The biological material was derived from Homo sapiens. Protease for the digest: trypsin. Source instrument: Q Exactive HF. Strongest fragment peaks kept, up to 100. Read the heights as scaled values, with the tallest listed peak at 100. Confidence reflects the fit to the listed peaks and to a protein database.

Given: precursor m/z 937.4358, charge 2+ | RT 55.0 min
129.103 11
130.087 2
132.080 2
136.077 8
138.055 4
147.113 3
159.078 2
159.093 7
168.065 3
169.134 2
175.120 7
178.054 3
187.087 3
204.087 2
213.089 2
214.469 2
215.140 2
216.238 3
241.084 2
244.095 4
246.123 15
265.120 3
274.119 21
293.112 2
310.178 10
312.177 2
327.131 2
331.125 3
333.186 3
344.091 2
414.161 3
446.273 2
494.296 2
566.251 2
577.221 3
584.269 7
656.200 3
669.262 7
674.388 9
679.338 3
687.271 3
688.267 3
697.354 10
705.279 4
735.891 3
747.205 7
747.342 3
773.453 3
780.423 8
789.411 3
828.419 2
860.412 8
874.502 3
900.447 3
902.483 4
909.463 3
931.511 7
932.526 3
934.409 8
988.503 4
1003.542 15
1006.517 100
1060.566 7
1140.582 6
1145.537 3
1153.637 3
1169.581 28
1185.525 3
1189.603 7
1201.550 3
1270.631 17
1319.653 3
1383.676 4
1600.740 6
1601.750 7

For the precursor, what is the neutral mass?
First m/z − 1.00728, then × 2: 1872.857 Da.

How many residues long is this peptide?
Residue count: 16.

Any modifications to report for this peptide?
Negative.

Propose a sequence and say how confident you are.
* SWSDQTYPEGTQAIYK [99%]

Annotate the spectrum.
y1 at 147.113; y2 at 310.178; y4 at 494.296; y7 at 780.423; y8 at 909.463; y9 at 1006.517; y10 at 1169.581; y11 at 1270.631; y14 at 1600.740; b2 at 274.119; b6 at 705.279; y1-H2O at 129.103; y1-NH3 at 130.087; y9-H2O at 988.503; b6-H2O at 687.271; b6-NH3 at 688.267; a2 at 246.123; internal TY at 265.120; internal SDQ at 331.125; internal PEGTQA at 584.269; imm Y at 136.077; imm W at 159.093; y14 isotope at 1601.750

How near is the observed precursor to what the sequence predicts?
Theoretical m/z 937.4338; mass error +2.2 ppm.

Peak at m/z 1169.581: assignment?
At m/z 1169.581 the ion is y10, which denotes the last 10 residues (YPEGTQAIYK), charge 1+.